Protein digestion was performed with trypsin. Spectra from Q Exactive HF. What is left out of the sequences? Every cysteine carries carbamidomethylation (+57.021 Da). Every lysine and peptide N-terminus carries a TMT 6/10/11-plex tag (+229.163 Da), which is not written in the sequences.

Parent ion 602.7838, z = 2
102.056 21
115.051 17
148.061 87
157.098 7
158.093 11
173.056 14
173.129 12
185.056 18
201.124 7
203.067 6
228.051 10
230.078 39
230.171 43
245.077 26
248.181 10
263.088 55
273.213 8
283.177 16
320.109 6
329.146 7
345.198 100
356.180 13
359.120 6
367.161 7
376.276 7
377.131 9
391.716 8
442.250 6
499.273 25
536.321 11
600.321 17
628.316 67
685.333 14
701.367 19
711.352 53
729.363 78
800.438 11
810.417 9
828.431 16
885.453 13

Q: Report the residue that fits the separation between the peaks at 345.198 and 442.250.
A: Taking the difference yields 97.052, in agreement with proline (P), residue mass 97.053.

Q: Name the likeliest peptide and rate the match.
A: DPGETVGGDE [secure]

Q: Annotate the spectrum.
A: E immonium = 102.06, int. GG = 115.05, y1 = 148.06, int. VG = 157.10, int. GD = 173.06, int. TV-CO = 173.13, int. TV = 201.12, int. GGD = 230.08, cleaved tag = 230.17, y2-H2O = 245.08, y2 = 263.09, y3 = 320.11, int. VGGD = 329.15, b1 = 345.20, y4-H2O = 359.12, y4 = 377.13, b2 = 442.25, b3 = 499.27, a4 = 600.32, b4 = 628.32, a5 = 701.37, b5-H2O = 711.35, b5 = 729.36, a6 = 800.44, b6-H2O = 810.42, b6 = 828.43, b7 = 885.45

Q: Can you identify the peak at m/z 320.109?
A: For m/z 320.109, the assignment is y3: the last 3 residues (GDE), charge 1+.